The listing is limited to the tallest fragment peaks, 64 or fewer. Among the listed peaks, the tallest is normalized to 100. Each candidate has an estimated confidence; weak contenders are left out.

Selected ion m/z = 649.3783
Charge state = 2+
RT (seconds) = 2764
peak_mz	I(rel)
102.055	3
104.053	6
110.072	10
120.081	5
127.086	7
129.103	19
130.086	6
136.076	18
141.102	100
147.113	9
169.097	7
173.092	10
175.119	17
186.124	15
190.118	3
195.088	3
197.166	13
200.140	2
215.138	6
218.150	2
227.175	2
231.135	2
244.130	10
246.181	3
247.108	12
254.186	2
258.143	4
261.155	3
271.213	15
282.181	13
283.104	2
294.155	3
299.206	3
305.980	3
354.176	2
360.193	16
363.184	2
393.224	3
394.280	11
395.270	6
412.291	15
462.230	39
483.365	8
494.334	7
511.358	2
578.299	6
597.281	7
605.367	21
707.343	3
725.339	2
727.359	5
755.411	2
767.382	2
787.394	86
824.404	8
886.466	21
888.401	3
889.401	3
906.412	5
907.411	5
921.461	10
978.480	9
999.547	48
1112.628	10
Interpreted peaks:
787.394 y7
999.547 y9
462.230 y4
886.466 y8
175.119 y1
412.291 b3
271.213 a2
282.181 b2-NH3
394.280 b3-H2O
1112.628 y10
483.365 a4
494.334 b4-NH3
102.055 Imm-E
299.206 b2
227.175 internal-IL
511.358 b4
Best hit: K[+57.0215]ILVPIDGTER
Estimated confidence: 65%
Other contenders: [+57.0215]-KILVPIDGTER 25%
Protein: Universal stress protein A (UspA) (CD630_08120, Q18A09)
Protein positions: 5-15
Organism: Clostridioides difficile
Neutral mass: 1296.742 Da

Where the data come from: Sampled organism(s): Clostridioides difficile 630. Proteins were proteolysed with trypsin. Instrument: Q Exactive HF, HCD.